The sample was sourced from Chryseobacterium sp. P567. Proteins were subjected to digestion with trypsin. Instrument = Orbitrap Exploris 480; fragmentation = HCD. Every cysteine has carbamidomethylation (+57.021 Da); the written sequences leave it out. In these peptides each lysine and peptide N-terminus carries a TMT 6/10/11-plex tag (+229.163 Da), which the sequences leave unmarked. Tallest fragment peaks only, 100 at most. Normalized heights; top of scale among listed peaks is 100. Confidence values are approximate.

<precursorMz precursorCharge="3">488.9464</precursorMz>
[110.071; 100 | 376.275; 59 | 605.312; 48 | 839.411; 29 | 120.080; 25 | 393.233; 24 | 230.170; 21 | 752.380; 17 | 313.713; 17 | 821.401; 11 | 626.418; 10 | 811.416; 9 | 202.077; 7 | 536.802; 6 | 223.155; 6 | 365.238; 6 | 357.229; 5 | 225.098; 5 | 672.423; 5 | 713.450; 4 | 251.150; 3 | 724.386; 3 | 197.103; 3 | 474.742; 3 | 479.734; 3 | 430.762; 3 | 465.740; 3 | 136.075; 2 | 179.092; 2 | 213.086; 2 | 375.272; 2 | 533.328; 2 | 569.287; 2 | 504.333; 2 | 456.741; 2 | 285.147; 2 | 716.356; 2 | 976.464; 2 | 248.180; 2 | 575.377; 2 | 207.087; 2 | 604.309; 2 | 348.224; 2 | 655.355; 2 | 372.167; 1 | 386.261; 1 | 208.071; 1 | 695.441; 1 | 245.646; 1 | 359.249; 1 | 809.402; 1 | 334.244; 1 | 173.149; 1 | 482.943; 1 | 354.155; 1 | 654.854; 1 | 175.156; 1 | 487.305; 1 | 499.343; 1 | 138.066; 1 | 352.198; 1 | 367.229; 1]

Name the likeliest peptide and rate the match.
YPDFSHIK
Posterior probability: 99%
Other candidates: none in contention

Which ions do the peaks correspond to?
376.275,y1
626.418,y3
313.713,y3++
713.450,y4
357.229,y4++
430.762,y5++
536.802,y7++
393.233,b1
605.312,b3
752.380,b4
839.411,b5
976.464,b6
359.249,y1-NH3
695.441,y4-H2O
348.224,y4-H2O++
821.401,b5-H2O
479.734,b6-H2O++
365.238,a1
724.386,a4
811.416,a5
482.943,parent-H2O+++
197.103,int. SH-CO
207.087,int. SH-H2O
213.086,int. PD
223.155,int. HI-CO
225.098,int. SH
251.150,int. HI
354.155,int. FSH-H2O
372.167,int. FSH
110.071,Imm-H
120.080,Imm-F
136.075,Imm-Y
230.170,intact tag